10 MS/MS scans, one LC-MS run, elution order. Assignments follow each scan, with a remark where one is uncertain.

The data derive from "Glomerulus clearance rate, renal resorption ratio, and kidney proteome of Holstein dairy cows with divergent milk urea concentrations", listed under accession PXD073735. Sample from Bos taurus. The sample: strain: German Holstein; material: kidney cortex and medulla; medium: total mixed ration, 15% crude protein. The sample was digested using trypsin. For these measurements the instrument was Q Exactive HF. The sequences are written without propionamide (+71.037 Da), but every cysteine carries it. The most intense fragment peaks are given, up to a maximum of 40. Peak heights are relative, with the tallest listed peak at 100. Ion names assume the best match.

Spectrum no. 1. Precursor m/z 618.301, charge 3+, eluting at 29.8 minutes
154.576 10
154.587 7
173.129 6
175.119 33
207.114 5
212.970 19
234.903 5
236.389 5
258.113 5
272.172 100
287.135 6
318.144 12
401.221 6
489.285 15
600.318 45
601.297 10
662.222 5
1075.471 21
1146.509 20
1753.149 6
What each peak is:
- 175.119: y1
- 272.172: y2
- 401.221: y3
- 601.297: b5
- 258.113: y4-NH3²⁺
Best match: RISDEECFVLGMEPR as its M+1 isotope (confidence 0.70)

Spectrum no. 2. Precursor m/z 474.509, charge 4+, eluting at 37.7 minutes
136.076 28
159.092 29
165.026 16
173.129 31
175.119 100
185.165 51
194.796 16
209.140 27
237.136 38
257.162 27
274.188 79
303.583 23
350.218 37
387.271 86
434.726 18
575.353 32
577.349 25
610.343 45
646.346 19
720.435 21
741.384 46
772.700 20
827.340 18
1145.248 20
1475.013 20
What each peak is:
- 175.119: y1
- 274.188: y2
- 387.271: y3
- 575.353: y5
- 350.218: b3
- 577.349: b5
- 257.162: y2-NH3
- 185.165: a2
- 209.140: int(VH-CO)
- 237.136: int(VH)
- 159.092: imm. W
Best match: LVHVQKWN[Deamidated]GQETSLVR (confidence 0.85); LVHVQKWNGQ[Deamidated]ETSLVR (confidence 0.05)
Chemical formula: C84H135N25O25

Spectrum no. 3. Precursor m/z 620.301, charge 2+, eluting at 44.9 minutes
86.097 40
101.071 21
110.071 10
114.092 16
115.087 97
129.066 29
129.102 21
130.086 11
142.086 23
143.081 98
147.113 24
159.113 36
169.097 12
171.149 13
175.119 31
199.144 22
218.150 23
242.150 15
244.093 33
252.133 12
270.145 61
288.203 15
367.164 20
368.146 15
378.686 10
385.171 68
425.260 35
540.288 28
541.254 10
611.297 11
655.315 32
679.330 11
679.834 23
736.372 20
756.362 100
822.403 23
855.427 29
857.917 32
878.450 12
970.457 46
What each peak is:
- 175.119: y1
- 288.203: y2
- 425.260: y3
- 540.288: y4
- 655.315: y5
- 756.362: y6
- 378.686: y6²⁺
- 855.427: y7
- 970.457: y8
- 142.086: b1
- 270.145: b2
- 385.171: b3
- 252.133: b2-H2O
- 367.164: b3-H2O
- 368.146: b3-NH3
- 114.092: a1
- 242.150: a2
- 611.297: precursor-H2O²⁺
- 244.093: int(QD)
- 86.097: imm. L/I
- 101.071: imm. Q
- 110.071: imm. H
Best match: [Formyl]-LQDVTDDHIR (confidence 0.85)
Chemical formula: C51H82N16O20; Protein: Flavin reductase (NADPH) (BLVRB, P52556)

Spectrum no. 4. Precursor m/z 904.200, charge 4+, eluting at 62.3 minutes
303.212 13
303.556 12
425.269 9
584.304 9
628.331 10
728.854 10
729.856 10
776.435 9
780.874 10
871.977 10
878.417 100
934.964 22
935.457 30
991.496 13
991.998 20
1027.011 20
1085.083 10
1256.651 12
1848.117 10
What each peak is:
- 303.212: y2
- 1256.651: y11
- 728.854: y13²⁺
- 878.417: y16²⁺
- 934.964: y17²⁺
- 991.496: y18²⁺
- 1027.011: y19²⁺
- 991.998: y18²⁺ isotope
Best match: ASKSPEEGAETPVYLALLPSDAEGPHGEFISEKR as its M+2 isotope (confidence 0.60)

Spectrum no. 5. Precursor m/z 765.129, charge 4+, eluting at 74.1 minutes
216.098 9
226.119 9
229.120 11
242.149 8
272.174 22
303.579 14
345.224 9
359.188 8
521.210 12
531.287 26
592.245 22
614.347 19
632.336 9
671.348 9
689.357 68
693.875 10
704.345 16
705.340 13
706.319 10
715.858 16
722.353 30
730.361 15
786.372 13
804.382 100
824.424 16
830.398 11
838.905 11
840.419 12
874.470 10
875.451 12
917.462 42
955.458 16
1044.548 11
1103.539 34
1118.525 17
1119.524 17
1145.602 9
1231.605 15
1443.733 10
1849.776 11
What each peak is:
- 345.224: y3
- 531.287: y5
- 632.336: y6
- 689.357: y7
- 804.382: y8
- 917.462: y9
- 1103.539: y10
- 722.353: b6
- 1119.524: b10
- 838.905: b15²⁺
- 229.120: y4-NH3²⁺
- 671.348: y7-H2O
- 786.372: y8-H2O
- 521.210: b4-NH3
- 592.245: b5-NH3
- 704.345: b6-H2O
- 830.398: b15-NH3²⁺
- 216.098: int(GTG)
- 226.119: int(PQ)
Best match: QVYM[Oxidation]ALPQGDKVQAMYIWIDGTGEGLR as its M+2 isotope (confidence 0.90)
Chemical formula: C136H211N35O41S2; Protein: Glutamine synthetase (GLUL, P15103)

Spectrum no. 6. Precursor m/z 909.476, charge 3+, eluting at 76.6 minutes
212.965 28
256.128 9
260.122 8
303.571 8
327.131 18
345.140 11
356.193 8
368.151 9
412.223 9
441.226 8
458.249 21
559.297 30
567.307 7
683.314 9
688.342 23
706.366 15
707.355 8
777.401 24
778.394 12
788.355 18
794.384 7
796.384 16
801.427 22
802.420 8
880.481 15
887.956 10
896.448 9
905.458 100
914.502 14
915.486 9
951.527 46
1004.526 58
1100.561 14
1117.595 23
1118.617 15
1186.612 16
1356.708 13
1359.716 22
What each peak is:
- 458.249: y3
- 559.297: y4
- 688.342: y5
- 801.427: y6
- 914.502: y7
- 1186.612: y10
- 1356.708: y12
- 887.956: y16²⁺
- 880.481: b8
- 951.527: b9
- 441.226: y3-NH3
- 802.420: y14-NH3²⁺
- 1118.617: y21-H2O²⁺
- 256.128: int(PGT)
Best match: GEREPVVLAPGTYGLSNALLETPWR as its M+1 isotope (confidence 0.85)
Chemical formula: C123H193N33O37; Protein: Transport and Golgi organization protein 2 homolog (TANGO2, Q29RZ5)

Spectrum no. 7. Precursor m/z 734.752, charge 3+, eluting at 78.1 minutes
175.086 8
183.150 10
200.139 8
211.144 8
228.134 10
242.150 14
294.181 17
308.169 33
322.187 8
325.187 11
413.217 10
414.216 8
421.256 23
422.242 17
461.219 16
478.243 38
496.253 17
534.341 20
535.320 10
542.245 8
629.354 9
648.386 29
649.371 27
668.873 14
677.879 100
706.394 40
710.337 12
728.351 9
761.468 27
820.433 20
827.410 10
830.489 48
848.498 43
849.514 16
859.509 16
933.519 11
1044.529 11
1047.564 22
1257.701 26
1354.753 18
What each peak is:
- 294.181: y2
- 496.253: y3
- 706.394: y5
- 820.433: y6
- 933.519: y7
- 1047.564: y8
- 1257.701: y10
- 629.354: y10²⁺
- 1354.753: y11
- 677.879: y11²⁺
- 308.169: b3
- 421.256: b4
- 534.341: b5
- 648.386: b6
- 761.468: b7
- 848.498: b8
- 478.243: y3-H2O
- 830.489: b8-H2O
- 183.150: int(PL-CO)
- 200.139: int(LN-CO)
- 211.144: int(PL)
- 228.134: int(LN)
- 322.187: int(AHI)
- 325.187: int(PLN)
- 413.217: int(PLW[Oxidation])
- 422.242: int(PPLN)
- 649.371: int(PPLNLN)
Best match: VAHILNLSPPLNLNPLW[Oxidation]FK (confidence 0.75)

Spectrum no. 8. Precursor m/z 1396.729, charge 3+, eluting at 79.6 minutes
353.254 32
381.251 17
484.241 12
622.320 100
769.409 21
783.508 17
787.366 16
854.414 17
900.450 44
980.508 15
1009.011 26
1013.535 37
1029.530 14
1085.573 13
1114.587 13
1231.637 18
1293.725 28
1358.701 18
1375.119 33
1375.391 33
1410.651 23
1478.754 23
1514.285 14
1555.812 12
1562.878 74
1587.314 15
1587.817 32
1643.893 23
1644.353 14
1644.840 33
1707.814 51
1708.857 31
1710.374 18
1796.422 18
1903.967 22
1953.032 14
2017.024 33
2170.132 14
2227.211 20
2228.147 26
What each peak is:
- 622.320: y5
- 1410.651: y12
- 1707.814: y15
- 854.414: y15²⁺
- 2017.024: y18
- 1009.011: y18²⁺
- 1587.314: y29²⁺
- 381.251: b4
- 769.409: b8
- 900.450: b9
- 1013.535: b10
- 1231.637: b12
- 980.508: b19²⁺
- 2170.132: b21
- 1085.573: b21²⁺
- 1953.032: y18-CH4SO
- 353.254: a4
- 484.241: int(PGISE)
- 1587.817: y29²⁺ isotope
Best match: LPGISETAMIFAGVDVTKEPIPVLPTVHYNM[Oxidation]GGIPTNYK as its M+2 isotope (confidence 0.90)
Chemical formula: C191H301N45O56S2; Protein: Succinate dehydrogenase [ubiquinone] flavoprotein subunit, mitochondrial (SDHA, P31039)

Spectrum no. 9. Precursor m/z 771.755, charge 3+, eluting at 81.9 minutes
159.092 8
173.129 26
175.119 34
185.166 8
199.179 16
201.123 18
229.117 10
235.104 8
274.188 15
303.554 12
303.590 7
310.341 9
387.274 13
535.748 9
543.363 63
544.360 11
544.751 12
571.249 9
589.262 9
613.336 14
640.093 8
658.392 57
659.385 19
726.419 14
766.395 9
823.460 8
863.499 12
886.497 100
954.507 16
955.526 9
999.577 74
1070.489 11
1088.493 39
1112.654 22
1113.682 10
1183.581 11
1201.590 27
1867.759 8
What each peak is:
- 175.119: y1
- 274.188: y2
- 387.274: y3
- 543.363: y5
- 658.392: y6
- 886.497: y8
- 999.577: y9
- 1112.654: y10
- 589.262: b7
- 1088.493: b12
- 1201.590: b13
- 571.249: b7-H2O
- 1070.489: b12-H2O
- 1183.581: b13-H2O
- 201.123: int(LD-CO)
- 229.117: int(LD)
- 613.336: int(PPTFGL)
Best match: ASGGTQSPPTFGLLLDIDGVLVR (confidence 0.90)
Chemical formula: C103H169N27O33; Termini: one end was not made by the enzyme

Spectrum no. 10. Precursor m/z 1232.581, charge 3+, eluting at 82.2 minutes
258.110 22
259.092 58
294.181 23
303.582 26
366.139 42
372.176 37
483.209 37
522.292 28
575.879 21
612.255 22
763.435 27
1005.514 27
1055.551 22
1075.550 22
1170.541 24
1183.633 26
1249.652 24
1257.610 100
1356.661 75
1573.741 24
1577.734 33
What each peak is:
- 294.181: y2
- 522.292: y4
- 763.435: y6
- 1257.610: y10
- 1356.661: y11
- 259.092: b2
- 372.176: b3
- 483.209: b4-H2O
- 612.255: b5-H2O
- 1577.734: b27-H2O²⁺
- 258.110: int(QE)
Best match: EELEELQEAFNKIDIDNSGYVSDYELQDLFK as its M+2 isotope (confidence 0.45); EELEELQEAFNKIDIDN[Deamidated]SGYVSDYELQDLFK as its M+1 isotope (confidence 0.20); EELEELQEAFN[Deamidated]KIDIDNSGYVSDYELQDLFK as its M+1 isotope (confidence 0.20)
Protein: Plastin-1 (PLS1, A6H742)